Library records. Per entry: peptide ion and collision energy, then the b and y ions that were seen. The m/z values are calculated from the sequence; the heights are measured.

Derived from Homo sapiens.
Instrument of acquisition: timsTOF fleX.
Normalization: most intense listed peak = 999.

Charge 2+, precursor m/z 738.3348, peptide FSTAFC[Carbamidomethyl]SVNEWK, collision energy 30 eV
407.193	999	b4
554.261	770	b5
576.278	638	y4
714.292	385	b6
762.378	397	y6
801.324	650	b7
922.409	975	y7
1069.477	686	y8
1140.514	987	y9
1143.478	217	b10
1241.562	421	y10
1328.594	217	y11
1329.557	277	b11

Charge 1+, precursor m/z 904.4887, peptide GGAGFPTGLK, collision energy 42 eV
390.177	108	b5
515.319	397	y5
662.387	927	y6
719.409	999	y7
758.383	373	b9

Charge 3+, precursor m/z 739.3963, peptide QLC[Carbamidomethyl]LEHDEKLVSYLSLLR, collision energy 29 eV
488.319	496	y4
577.269	360	b9 2+
601.403	683	y5
633.811	999	b10 2+
660.898	368	y11 2+
683.345	180	b11 2+
718.411	729	y12 2+
764.466	503	y6
781.366	338	b6
786.941	721	y13 2+
851.499	406	y7
864.935	556	b14 2+
896.393	240	b7
950.567	300	y8
988.019	503	y16 2+
1063.651	338	y9

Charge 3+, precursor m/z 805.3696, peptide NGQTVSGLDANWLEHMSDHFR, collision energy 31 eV
300.130	999	b3
401.178	784	b4
459.246	607	y3
644.300	348	b7
661.305	511	y5
757.384	392	b8
829.362	725	y13 2+
877.402	637	b16 2+
914.415	873	y15 2+
957.931	318	y16 2+
1007.465	666	y17 2+
1057.989	429	y18 2+
1058.447	67	y8

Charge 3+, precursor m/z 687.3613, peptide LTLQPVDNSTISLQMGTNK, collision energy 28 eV
362.203	277	y3
419.225	248	y4
439.724	361	y8 2+
456.282	728	b4
496.266	474	y9 2+
550.265	779	y5
652.403	113	b6
678.324	384	y6
754.375	344	y14 2+
767.430	215	b7
791.408	344	y7
802.901	508	y15 2+
866.930	547	y16 2+
878.440	999	y8
881.473	169	b8
923.472	480	y17 2+
968.505	435	b9
991.524	310	y9
1069.552	480	b10
1092.572	356	y10
1179.604	395	y11
1182.636	361	b11
1408.674	152	y13

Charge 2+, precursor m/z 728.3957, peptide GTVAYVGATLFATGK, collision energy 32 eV
258.145	535	b3
305.182	433	y3
329.182	694	b4
376.219	331	y4
492.245	999	b5
523.287	528	y5
591.314	516	b6
648.335	560	b7
719.372	331	b8
737.419	388	y7
808.456	617	y8
820.420	293	b9
865.478	738	y9
933.504	331	b10
964.546	630	y10
1127.609	356	y11
1198.647	255	y12
1252.657	426	b13